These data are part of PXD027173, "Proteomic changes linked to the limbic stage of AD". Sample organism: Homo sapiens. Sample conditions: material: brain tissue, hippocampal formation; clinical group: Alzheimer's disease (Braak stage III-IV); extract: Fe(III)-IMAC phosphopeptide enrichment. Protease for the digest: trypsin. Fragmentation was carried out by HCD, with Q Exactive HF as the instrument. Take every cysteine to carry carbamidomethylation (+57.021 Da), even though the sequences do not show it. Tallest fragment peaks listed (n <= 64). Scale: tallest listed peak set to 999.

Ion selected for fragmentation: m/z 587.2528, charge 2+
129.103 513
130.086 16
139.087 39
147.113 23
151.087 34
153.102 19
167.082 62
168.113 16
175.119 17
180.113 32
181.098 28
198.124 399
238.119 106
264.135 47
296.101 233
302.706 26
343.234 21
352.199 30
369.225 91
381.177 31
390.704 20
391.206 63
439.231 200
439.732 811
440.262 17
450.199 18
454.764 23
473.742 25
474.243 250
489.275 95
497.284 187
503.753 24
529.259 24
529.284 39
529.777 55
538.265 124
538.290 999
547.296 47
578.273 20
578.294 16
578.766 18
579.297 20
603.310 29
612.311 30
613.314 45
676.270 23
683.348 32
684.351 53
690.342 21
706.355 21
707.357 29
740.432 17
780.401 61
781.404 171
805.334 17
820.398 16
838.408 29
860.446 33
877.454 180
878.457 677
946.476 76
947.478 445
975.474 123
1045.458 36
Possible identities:
- S[+79.9663]PAEAKS[+79.9663]PVK (0.90)
Modified residues: phosphorylation on S1 and phosphorylation on S7
Formula: C44H78N12O21P2
Theoretical neutral mass: 1172.4880 Da
Precursor mass error: +2.6 ppm
Share of listed intensity explained: 14%
Cleavages seen: 4 of 9
Protein: Neurofilament heavy polypeptide (NEFH, P12036)
Position in protein: 614-623
Species: Homo sapiens
Precursor neutral mass: 1172.491 Da
Annotation: y1-H2O = 129.103; y1-NH3 = 130.086; y1 = 147.113; b2-H3PO4 = 167.082; b3-H3PO4 = 238.119; y3 = 343.234; y9-H3PO4^2 = 454.764; y9^2 = 503.753; p-H3PO4^2 = 538.265; y7-H3PO4 = 740.432; y7-H2O = 820.398; y7 = 838.408